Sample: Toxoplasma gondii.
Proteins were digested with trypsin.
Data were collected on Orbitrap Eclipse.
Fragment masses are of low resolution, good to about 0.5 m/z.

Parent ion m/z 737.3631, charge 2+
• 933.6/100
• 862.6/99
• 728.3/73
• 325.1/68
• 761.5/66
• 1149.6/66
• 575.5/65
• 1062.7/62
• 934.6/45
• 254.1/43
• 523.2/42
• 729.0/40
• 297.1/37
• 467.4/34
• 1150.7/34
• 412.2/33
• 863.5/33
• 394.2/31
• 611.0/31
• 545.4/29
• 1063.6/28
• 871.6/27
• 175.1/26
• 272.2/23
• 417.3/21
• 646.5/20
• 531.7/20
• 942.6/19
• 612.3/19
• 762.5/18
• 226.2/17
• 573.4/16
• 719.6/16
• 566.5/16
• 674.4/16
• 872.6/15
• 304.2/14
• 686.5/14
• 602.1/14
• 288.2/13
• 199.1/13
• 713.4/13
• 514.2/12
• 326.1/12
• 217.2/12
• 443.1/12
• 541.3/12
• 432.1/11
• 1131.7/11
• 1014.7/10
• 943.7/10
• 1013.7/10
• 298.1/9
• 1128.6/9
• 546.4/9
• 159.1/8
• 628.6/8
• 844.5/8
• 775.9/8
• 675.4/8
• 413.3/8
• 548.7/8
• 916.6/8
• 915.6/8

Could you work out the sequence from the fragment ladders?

For the precursor at m/z 737.3631 in charge state 2+, the neutral mass is 1472.712 Da.

y series, C-terminal end first, starting from the mass of water plus a proton (19.018):
y1 175.1: +156.1 = R
y2 304.2: +129.1 = E
y3 417.3: +113.1 = L/I
y4 545.4: +128.1 = K/Q
y5 674.4: +129.0 = E
y6 761.5: +87.1 = S
y7 862.6: +101.1 = T
y8 933.6: +71.0 = A
y9 1062.7: +129.1 = E
y10 1149.6: +86.9 = S
Beyond the last y ion, up to the whole peptide (MH+): 324.1 = residues not identified by this step

The b ions, taken from the N-terminus, build up from a proton (1.007):
b? 254.1: +253.1 = a gap that fits P + R (order open)
b? 325.1: +71.0 = A
b? 412.2: +87.1 = S
b? 541.3: +129.1 = E
b? 612.3: +71.0 = A
b? 713.4: +101.1 = T

Partial sequence: [253.1]ASEATSE(K/Q)LER. I and L are not distinguished.

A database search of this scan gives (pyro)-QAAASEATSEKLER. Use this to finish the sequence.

253.1: (pyro)-QAA, 253.106 by calculation
Its calculated mass is 1472.711 Da, and the precursor gives 1472.712.

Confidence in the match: 99%
Fragment annotation: 933.6 (y8); 862.6 (y7); 728.3 (precursor-H2O++); 325.1 (b4); 761.5 (y6); 1149.6 (y10); 575.5 (y10++); 1062.7 (y9); 934.6 (y8 iso1); 254.1 (b3); 523.2 (b6-H2O); 467.4 (y8++); 1150.7 (y10 iso1); 412.2 (b5); 863.5 (y7 iso1); 394.2 (b5-H2O); 611.0 (y11++); 545.4 (y4); 1063.6 (y9 iso1); 175.1 (y1); 417.3 (y3); 646.5 (y12++); 612.3 (b7); 762.5 (y6 iso1); 226.2 (a3); 674.4 (y5); 304.2 (y2); 713.4 (b8); 541.3 (b6); 432.1 (y7++); 546.4 (y4 iso1); 844.5 (y7-H2O); 675.4 (y5 iso1); 413.3 (b5 iso1); 916.6 (y8-NH3); 915.6 (y8-H2O)